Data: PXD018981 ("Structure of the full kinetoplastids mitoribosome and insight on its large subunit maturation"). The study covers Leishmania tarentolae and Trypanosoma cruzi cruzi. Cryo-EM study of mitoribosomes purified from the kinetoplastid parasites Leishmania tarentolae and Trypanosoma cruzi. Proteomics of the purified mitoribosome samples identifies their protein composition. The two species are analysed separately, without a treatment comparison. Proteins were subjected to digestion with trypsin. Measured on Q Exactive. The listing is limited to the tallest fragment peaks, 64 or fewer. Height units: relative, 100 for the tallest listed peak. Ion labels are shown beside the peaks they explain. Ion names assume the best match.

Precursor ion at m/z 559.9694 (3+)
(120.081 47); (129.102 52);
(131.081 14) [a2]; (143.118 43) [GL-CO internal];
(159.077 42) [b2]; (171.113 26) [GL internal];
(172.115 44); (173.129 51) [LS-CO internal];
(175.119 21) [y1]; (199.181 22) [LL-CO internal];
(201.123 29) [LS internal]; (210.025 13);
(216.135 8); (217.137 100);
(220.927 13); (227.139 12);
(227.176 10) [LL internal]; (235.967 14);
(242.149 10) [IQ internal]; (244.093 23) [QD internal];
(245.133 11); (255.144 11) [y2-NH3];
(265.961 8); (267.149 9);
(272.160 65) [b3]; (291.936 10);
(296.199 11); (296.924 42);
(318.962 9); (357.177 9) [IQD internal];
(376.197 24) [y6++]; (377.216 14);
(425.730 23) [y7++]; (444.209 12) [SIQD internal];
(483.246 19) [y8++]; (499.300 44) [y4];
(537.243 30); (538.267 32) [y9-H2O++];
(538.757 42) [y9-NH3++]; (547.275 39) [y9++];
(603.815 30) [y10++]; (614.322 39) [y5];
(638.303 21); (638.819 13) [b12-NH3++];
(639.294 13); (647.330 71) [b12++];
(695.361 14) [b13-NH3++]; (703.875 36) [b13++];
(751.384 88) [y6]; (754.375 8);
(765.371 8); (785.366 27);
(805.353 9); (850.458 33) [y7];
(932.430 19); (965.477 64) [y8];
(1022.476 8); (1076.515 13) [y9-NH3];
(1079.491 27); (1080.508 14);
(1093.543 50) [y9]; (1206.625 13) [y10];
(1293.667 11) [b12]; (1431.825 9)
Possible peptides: {"TGLLSIQDVHDNLPR": 0.50, "TGLISIQDVHDNLPR": 0.50}
Mass alone cannot separate the I and L versions.
Precursor neutral mass: 1676.886 Da
Probably co-isolated: MILSKDEPNKFFFTC[Carbamidomethyl]TTR, charge 4, m/z 559.53; its peaks: b2 245.133, y3 377.216, y4 537.243, y6 785.366, y7 932.430